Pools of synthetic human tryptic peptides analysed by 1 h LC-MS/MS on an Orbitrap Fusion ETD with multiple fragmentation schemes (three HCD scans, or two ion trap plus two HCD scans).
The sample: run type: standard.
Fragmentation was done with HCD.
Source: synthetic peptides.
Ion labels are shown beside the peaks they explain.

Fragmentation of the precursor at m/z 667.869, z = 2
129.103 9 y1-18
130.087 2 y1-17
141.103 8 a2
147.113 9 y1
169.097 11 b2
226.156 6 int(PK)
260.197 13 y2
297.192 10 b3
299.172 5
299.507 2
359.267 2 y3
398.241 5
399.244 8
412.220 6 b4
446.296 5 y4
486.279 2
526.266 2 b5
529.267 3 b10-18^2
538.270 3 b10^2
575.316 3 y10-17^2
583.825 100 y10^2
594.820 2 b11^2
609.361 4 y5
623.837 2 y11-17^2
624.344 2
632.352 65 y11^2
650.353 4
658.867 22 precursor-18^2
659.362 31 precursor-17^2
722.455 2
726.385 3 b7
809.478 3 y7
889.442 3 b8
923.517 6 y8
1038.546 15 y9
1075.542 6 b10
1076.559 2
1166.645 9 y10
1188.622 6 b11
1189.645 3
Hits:
  APKDNSLYSVLK | 0.99
Mods: none